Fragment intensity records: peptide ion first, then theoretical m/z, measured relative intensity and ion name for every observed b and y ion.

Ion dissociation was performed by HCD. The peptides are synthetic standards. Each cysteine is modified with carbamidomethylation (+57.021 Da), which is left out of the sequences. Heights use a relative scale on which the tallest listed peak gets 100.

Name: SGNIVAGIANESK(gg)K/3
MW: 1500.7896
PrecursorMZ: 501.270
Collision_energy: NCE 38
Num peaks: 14
145.06 33 b2
147.11 43 y1
259.10 100 b3
372.19 31 b4
389.25 41 y2
471.26 10 b5
476.28 72 y3
542.29 8 b6
599.31 19 b7
605.33 36 y4
719.37 58 y5
790.41 79 y6
960.51 18 y8
1031.55 10 y9

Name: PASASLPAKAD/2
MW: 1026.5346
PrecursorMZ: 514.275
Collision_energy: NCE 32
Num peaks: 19
134.04 5 y1
169.10 57 b2
205.08 7 y2
256.13 30 b3
327.17 14 b4
333.18 26 y3
404.21 5 y4
414.20 13 b5
447.76 8 b10(2+)
501.27 100 y5
527.28 12 b6
614.35 13 y6
624.34 2 b7
695.37 5 b8
701.38 17 y7
772.42 9 y8
823.47 2 b9
859.45 47 y9
930.49 25 y10

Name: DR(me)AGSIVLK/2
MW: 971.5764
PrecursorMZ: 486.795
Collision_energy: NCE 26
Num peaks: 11
147.11 45 y1
260.20 41 y2
307.67 3 b6(2+)
357.20 12 b7(2+)
359.27 6 y3
429.28 58 y8(2+)
501.24 3 b5
614.33 41 b6
687.44 4 y7
713.39 100 b7
826.48 64 b8

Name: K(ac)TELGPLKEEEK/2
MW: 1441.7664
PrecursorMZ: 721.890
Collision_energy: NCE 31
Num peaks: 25
147.11 14 y1
272.16 47 b2
276.16 18 y2
401.20 50 b3
405.20 6 y3
436.74 1 y7(2+)
465.25 3 y8(2+)
514.29 10 b4
521.79 6 y9(2+)
534.24 18 y4
571.31 5 b5
586.31 15 y10(2+)
636.84 13 y11(2+)
648.84 1 b11(2+)
662.34 18 y5
775.42 3 y6
781.45 4 b7
872.47 44 y7
929.49 100 y8
1038.58 7 b9
1042.58 43 y9
1167.63 17 b10
1171.62 44 y10
1272.67 27 y11
1296.67 12 b11

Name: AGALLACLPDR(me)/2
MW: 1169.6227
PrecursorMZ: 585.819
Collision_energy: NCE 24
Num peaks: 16
189.13 3 y1
200.10 17 b3
313.19 33 b4
401.21 27 y3
426.27 26 b5
429.73 4 y7(2+)
486.27 10 y8(2+)
497.31 15 b6
514.30 15 y4
521.79 3 y9(2+)
657.34 7 b7
674.33 53 y5
745.37 100 y6
770.42 7 b8
858.45 53 y7
971.53 4 y8

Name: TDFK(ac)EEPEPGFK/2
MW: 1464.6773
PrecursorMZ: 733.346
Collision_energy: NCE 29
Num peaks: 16
147.11 19 y1
217.08 23 b2
294.18 4 y2
351.20 3 y3
364.15 9 b3
448.26 100 y4
534.26 19 b4
551.77 22 y9(2+)
625.31 24 y10(2+)
663.30 5 b5
674.35 81 y6
792.34 9 b6
803.39 36 y7
932.44 99 y8
1102.54 36 y9
1249.61 10 y10

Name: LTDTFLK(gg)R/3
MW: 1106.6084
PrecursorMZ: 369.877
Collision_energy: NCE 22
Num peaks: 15
175.12 34 y1
215.14 42 b2
265.67 10 y3(2+)
330.17 6 b3
339.21 31 y4(2+)
389.73 25 y5(2+)
417.26 100 y2
431.21 20 b4
447.25 31 y6(2+)
497.77 71 y7(2+)
530.34 91 y3
578.28 14 b5
677.41 85 y4
778.46 55 y5
893.48 9 y6

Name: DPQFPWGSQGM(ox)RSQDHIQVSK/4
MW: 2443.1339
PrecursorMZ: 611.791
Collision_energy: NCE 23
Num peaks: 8
213.09 3 b2
341.15 9 b3
488.21 17 b4
620.63 3 y16(3+)
652.98 100 y17(3+)
702.01 29 y18(3+)
744.69 6 y19(3+)
837.40 3 y15(2+)

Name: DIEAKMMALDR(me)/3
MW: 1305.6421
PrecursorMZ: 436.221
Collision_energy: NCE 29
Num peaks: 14
189.13 40 y1
229.12 27 b2
304.16 15 y2
358.16 3 b3
417.25 32 y3
429.20 3 b4
439.73 27 y7(2+)
475.25 16 y8(2+)
488.28 68 y4
539.77 22 y9(2+)
619.32 84 y5
688.33 8 b6
750.36 100 y6
878.46 10 y7

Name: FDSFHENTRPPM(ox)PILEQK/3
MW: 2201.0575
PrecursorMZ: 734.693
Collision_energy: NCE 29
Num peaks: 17
147.11 100 y1
263.10 40 b2
275.17 60 y2
350.13 40 b3
517.30 20 y4
634.26 40 b5
663.37 20 y11(2+)
720.39 80 y12(2+)
738.32 60 b12(2+)
784.91 60 y13(2+)
843.39 60 b14(2+)
853.44 60 y14(2+)
899.93 40 b15(2+)
964.45 100 b16(2+)
970.49 80 y16(2+)
1028.48 40 b17(2+)
1134.50 20 b9

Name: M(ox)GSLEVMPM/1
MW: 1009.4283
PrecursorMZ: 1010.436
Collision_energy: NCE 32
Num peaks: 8
205.06 90 b2
247.11 91 y2
292.10 71 b3
378.15 27 y3
405.18 21 b4
534.22 100 b5
633.29 54 b6
764.33 8 b7

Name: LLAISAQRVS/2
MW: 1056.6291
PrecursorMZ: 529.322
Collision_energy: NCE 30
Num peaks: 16
106.05 1 y1
227.18 69 b2
298.21 58 b3
361.22 4 y3
380.72 3 y7(2+)
411.30 3 b4
416.24 1 y8(2+)
427.27 4 b8(2+)
489.28 9 y4
498.33 1 b5
560.32 19 y5
647.35 97 y6
760.43 39 y7
831.47 100 y8
853.53 1 b8
944.55 8 y9